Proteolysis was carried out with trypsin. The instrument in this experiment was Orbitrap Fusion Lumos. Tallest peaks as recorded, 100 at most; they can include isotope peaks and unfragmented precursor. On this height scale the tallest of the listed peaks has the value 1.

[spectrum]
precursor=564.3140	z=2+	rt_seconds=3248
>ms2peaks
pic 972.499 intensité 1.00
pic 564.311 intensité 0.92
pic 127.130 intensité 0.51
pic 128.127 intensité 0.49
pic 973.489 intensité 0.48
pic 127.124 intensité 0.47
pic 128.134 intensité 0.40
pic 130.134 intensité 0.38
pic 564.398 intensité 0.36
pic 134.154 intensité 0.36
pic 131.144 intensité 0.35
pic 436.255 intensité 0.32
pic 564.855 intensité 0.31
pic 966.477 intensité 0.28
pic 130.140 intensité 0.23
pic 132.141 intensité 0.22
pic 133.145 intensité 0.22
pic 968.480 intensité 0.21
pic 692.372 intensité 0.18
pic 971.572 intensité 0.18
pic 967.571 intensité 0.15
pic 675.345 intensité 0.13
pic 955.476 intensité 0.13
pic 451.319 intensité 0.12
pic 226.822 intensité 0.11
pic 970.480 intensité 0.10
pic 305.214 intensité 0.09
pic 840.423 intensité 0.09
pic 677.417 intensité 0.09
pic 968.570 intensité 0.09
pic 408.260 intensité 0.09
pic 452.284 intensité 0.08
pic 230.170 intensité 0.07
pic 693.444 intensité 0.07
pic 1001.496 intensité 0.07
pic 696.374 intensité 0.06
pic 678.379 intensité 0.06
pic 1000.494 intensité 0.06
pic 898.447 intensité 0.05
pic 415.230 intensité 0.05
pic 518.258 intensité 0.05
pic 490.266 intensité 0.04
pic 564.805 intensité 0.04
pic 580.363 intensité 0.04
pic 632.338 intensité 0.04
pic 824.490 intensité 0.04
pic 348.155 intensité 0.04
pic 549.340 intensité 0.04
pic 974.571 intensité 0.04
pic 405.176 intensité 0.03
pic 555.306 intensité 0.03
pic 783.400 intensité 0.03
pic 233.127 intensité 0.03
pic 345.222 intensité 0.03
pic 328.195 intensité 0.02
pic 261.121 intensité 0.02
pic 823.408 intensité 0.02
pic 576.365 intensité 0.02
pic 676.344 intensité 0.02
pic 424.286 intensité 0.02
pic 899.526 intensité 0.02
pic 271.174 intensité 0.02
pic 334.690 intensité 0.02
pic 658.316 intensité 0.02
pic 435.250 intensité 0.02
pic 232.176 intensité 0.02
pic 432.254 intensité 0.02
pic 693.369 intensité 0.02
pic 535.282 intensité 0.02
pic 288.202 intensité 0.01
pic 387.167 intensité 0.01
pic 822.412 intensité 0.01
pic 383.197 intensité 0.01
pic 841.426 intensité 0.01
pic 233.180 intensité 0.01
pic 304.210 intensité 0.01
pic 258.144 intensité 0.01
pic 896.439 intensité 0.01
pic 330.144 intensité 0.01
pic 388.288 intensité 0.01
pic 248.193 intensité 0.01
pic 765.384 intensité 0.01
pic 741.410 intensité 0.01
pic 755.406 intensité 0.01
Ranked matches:
- (tmtpro)-MPYSGLR - high, 99%
PTMs: a TMTpro tag on the N-terminus
Calculated mass: 1126.6130 Da
Error: +0.4 ppm
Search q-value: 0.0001
Observed mass: 1126.613 Da
Order not fixed by the main ion series: P2-Y3, L6-R7
Interpreted peaks:
| m/z | ion |
|---|---|
| 288.202 | y(2) |
| 345.222 | y(3) |
| 432.254 | y(4) |
| 692.372 | y(6) |
| 436.255 | b(1) |
| 696.374 | b(3) |
| 783.400 | b(4) |
| 840.423 | b(5) |
| 271.174 | y(2)-NH3 |
| 328.195 | y(3)-NH3 |
| 415.230 | y(4)-NH3 |
| 675.345 | y(6)-NH3 |
| 765.384 | b(4)-H2O |
| 822.412 | b(5)-H2O |
| 408.260 | a(1) |
| 755.406 | a(4) |
| 555.306 | p-H2O++ |
| 564.311 | p++ |
| 258.144 | int SGL |
| 330.144 | int PYS-H2O |
| 348.155 | int PYS |
| 405.176 | int PYSG |
| 518.258 | int PYSGL |
| 305.214 | whole tag |
| 127.124 | reporter ion |
| 127.130 | reporter ion |
| 128.127 | reporter ion |
| 128.134 | reporter ion |
| 130.134 | reporter ion |
| 130.140 | reporter ion |
| 131.144 | reporter ion |
| 132.141 | reporter ion |
| 133.145 | reporter ion |
| 134.154 | reporter ion |
| 676.344 | y(6)-NH3 isotope |
| 693.369 | y(6) isotope |
| 841.426 | b(5) isotope |